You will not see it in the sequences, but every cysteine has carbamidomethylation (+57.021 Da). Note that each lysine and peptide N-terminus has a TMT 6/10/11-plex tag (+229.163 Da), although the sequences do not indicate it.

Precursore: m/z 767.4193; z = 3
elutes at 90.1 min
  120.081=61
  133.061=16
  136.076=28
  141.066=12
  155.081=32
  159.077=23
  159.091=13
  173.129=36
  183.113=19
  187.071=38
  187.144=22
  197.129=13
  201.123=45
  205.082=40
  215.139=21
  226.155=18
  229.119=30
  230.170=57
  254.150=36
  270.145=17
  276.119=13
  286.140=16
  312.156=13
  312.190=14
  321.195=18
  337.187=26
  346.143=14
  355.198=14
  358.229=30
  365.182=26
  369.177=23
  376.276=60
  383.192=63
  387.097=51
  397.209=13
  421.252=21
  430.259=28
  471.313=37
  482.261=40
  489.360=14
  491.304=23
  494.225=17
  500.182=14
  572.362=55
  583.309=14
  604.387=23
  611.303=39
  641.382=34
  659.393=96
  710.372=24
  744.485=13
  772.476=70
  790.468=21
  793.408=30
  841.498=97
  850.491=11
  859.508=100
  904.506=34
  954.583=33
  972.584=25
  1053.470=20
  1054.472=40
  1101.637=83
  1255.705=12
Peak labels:
- 187.071: y2-H2O
- 205.082: y2
- 230.170: whole tag
- 254.150: internal-PGV
- 276.119: y3
- 286.140: internal-GVE
- 358.229: b1
- 383.192: internal-EPGV
- 397.209: internal-IEPG
- 471.313: b2
- 482.261: internal-PGVEV
- 572.362: b3
- 611.303: internal-PGVEVE
- 641.382: b4-H2O
- 659.393: b4
- 744.485: a5
- 772.476: b5
- 841.498: b6-H2O
- 859.508: b6
- 954.583: b7-H2O
- 972.584: b7
- 1101.637: b8
- 1255.705: b10
Leading candidate: QITSISIEPGVEVEVTIADA
Estimated confidence: secure
PTMs: only the fixed ones; Molecular formula: C98[13C]4H171N22[15N]O36; Monoisotopic mass: 2299.2362 Da; Precursor error: -0.0 ppm; Share of listed intensity explained: 51%; Bond coverage: 11 of 19; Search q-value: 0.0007; Species: Homo sapiens; Precursor neutral mass: 2299.236 Da; Residues whose order the peaks leave open: P9-G10, V11-I17, D19-A20

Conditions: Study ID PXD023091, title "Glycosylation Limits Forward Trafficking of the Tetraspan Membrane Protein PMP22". Derived from Homo sapiens. Sample details: strain: HEK293; material: cell lysate; treatment: anti-myc co-immunoprecipitation (PMP22 bait); extract: anti-myc immunoprecipitate; method: TMT 6-plex, MudPIT LC-MS/MS. Digestion was done with trypsin. Acquired with HCD fragmentation.